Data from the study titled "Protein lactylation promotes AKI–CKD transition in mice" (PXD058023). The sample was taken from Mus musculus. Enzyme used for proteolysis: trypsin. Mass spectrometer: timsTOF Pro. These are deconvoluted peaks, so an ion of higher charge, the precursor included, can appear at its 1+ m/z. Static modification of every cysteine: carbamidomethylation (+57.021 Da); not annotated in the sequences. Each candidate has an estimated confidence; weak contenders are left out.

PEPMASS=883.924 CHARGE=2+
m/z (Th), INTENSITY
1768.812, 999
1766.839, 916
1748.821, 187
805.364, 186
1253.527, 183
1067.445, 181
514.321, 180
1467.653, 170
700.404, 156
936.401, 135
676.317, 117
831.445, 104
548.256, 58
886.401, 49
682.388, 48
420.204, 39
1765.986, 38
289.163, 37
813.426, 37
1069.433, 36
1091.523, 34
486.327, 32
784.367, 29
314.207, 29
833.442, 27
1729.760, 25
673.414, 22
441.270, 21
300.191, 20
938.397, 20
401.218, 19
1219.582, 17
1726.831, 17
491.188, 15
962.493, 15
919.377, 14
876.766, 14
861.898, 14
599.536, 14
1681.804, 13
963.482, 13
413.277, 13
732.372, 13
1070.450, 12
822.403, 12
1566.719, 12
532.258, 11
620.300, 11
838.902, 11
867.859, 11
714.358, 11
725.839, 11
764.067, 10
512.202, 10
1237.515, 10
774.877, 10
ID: TVVK[hydroxyisobutyryl]WMMEQQMNR (highly likely, 90%)
Modified residues: hydroxyisobutyrylation on K4
Calculated mass: 1765.8314 Da
Explained intensity: 61%
Organism: Mus musculus
Measured neutral mass: 1765.833 Da
Annotation:
y2 289.163
y3 420.204
y4 548.256
y5 676.317
y6 805.364
y7 936.401
y8 1067.445
y9 1253.527
y10 1467.653
y11 1566.719
b3 300.191
b4 514.321
b5 700.404
b6 831.445
b7 962.493
b8 1091.523
b9 1219.582
y7-NH3 919.377
b5-H2O 682.388
b6-H2O 813.426
a4 486.327
prec 1766.839
int(VVK[hydroxyisobutyryl]) 413.277
int(K[hydroxyisobutyryl]WM) 532.258